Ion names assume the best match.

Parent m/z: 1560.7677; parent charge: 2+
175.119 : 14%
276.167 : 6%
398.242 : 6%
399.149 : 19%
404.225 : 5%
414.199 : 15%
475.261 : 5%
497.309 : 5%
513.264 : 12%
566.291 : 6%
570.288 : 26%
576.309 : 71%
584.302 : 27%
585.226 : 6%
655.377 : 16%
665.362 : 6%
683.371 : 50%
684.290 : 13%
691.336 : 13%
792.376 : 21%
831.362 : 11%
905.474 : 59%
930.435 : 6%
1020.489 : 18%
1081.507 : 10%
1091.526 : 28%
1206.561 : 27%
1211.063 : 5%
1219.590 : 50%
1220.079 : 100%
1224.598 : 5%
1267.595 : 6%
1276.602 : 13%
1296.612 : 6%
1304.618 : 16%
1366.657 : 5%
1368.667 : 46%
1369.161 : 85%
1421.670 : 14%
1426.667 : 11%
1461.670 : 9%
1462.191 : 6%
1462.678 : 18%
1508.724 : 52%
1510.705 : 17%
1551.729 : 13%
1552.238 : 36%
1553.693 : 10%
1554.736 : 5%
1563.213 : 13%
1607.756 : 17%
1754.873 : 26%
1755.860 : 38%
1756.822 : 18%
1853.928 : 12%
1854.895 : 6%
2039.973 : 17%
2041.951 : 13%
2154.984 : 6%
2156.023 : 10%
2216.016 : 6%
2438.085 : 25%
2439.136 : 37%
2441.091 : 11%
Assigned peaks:
175.119,y1 +R
276.167,y2 +T
404.225,y3 +Q
475.261,y4 +A
576.309,y5 +T
691.336,y6 +D
792.376,y7 +T
905.474,y8 +L
1020.489,y9 +D
1091.526,y10 +A
1206.561,y11 +D
1421.670,y13 +SK
1508.724,y14 +S
1607.756,y15 +V
1754.873,y16 +F
1853.928,y17 +V
2039.973,y18 +W
1219.590,y22^2
1304.618,y24^2 +GL
1368.667,y26^2 +GA
1461.670,y28^2 +AD
513.264,b6
570.288,b7 +G
683.371,b8 +L
1081.507,b12
1267.595,b13 +W
1366.657,b14 +V
2216.016,b22
1211.063,y22-17^2
665.362,b8-18
655.377,a8
1551.729,prec-18^2
1552.238,prec-17^2
399.149,internal-PGED
585.226,internal-PGEDW
1369.161,y26^2 isotope
Leading candidate: VVADGAGLPGEDWVFVSSKDADLTDTAQTR
Estimated confidence: firm
Competing matches: -
Modifications: none | Formula: C135H210N36O49 | Calculated monoisotopic mass: 3119.5047 Da | Error: +5.2 ppm | Protein: GDP-L-fucose synthase (GFUS, Q13630) | Residues: 26-55 | Order taken from the database: A3-D4, G5-A6, P9-D12, S18-K19

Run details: Organism(s): Homo sapiens. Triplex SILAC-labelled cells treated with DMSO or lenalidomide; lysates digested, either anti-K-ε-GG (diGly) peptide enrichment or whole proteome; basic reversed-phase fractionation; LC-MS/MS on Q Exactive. Sample details: extract: whole proteome; method: triplex SILAC (light/medium/heavy), basic reversed-phase fractionation, Q Exactive; silac mix: light DMSO, medium lenalidomide 1 uM, heavy lenalidomide 10 uM; fraction: 06. Peptides were generated by digestion with trypsin. Ions fragmented via HCD.